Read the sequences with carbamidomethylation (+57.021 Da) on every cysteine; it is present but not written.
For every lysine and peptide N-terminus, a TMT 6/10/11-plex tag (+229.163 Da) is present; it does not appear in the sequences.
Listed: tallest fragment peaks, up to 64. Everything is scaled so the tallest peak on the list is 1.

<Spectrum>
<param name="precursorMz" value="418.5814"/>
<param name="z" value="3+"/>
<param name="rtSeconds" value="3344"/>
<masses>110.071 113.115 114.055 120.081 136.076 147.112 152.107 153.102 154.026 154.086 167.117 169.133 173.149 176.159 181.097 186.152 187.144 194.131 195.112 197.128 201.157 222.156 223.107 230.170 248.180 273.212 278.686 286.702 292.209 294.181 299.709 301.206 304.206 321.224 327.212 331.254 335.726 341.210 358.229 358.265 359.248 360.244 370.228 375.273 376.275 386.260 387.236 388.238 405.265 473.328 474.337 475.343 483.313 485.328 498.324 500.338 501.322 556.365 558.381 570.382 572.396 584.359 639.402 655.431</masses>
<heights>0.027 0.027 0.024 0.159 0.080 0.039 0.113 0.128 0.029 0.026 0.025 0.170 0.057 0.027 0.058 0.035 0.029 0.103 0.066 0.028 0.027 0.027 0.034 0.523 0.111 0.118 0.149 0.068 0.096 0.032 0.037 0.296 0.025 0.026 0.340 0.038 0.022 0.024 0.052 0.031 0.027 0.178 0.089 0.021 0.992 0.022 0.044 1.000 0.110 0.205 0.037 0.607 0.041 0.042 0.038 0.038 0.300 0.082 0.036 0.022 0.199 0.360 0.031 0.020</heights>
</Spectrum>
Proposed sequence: ASLT(+79.97)PVK
Confidence in the match: medium, 80%
Competing matches: ASIT(+79.97)PVK [very low, 20%]
I/L variants: identical fragment masses.
Neutral mass: 1252.722 Da
Peaks accounted for, taking the likeliest candidate: 376.275 y1; 475.343 y2; 572.396 y3; 286.702 y3++; 301.206 b1; 388.238 b2; 501.322 b3; 358.265 y1-H2O; 359.248 y1-NH3; 655.431 y4-H3PO4; 370.228 b2-H2O; 483.313 b3-H2O; 584.359 b4-H3PO4; 273.212 a1; 360.244 a2; 473.328 a3; 169.133 internal PV-CO; 197.128 internal PV; 230.170 intact tag

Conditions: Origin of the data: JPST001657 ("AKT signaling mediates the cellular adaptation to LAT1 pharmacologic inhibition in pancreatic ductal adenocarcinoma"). The sample under study is from Homo sapiens. Digestion: trypsin. Instrument for these spectra: Q Exactive.